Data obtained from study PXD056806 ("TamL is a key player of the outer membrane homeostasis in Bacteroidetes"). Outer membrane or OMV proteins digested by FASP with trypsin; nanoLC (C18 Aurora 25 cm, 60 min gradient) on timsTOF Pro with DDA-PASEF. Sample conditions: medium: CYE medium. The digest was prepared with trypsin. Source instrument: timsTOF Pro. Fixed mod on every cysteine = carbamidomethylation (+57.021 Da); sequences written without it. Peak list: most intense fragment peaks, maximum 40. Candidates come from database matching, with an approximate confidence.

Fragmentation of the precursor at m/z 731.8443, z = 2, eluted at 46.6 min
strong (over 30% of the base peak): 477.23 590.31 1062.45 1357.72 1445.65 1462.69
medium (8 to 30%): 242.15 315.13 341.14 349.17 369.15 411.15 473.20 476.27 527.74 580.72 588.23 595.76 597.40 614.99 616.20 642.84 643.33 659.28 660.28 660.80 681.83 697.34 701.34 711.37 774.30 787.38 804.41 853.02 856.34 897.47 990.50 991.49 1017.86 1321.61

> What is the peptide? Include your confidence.
AASENWDVIQDSK
Probability: 99%

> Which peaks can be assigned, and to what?
b4-H2O at 341.14 | y3 at 349.17 | b5 at 473.20 | y4 at 477.23 | y5 at 590.31 | b6 at 659.28 | y11^2 at 660.80 | b7 at 774.30 | y7-NH3 at 787.38 | y7 at 804.41 | b8-NH3 at 856.34 | y8 at 990.50 | p at 1462.69